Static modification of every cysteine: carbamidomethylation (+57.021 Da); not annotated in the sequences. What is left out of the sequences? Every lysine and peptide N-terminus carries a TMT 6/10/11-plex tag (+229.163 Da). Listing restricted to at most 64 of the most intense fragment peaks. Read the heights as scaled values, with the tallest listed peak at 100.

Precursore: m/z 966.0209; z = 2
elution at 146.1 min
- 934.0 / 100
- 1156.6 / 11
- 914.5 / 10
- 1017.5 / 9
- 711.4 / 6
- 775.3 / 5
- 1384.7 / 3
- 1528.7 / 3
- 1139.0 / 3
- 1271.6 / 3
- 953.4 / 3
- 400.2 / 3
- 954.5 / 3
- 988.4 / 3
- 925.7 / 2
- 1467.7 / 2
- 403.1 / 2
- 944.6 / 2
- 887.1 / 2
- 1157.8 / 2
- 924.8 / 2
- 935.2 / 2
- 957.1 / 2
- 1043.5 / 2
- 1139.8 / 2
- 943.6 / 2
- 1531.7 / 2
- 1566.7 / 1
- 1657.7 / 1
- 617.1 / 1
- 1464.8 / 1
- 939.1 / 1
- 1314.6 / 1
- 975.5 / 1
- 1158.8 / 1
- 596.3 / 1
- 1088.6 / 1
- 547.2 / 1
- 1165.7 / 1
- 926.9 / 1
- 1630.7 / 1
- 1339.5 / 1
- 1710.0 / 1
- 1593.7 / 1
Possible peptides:
1. AVM[Oxidation]IDLEPTVVDEVR (high)
Mods: oxidation on M3; Monoisotopic mass: 1930.0284 Da; Error: -0.6 ppm; Share of listed intensity explained: 24%; Protein's organism: Homo sapiens; Precursor neutral mass: 1930.027 Da; Stretches of unproven order: A1-V2, L6-E7, P8-D12, E13-R15
Fragment assignments:
- 400.2: b2
- 403.1: y3
- 547.2: b3
- 775.3: b5
- 914.5: y8
- 1017.5: b7
- 1156.6: y10
- 1271.6: y11
- 1384.7: y12
- 1528.7: b12

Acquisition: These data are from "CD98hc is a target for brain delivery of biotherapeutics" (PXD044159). Organism of origin: Homo sapiens. The protein sample was treated with trypsin for digestion. Recorded with CID fragmentation (instrument: Orbitrap Fusion). Expect fragment mass errors of up to 0.5 m/z.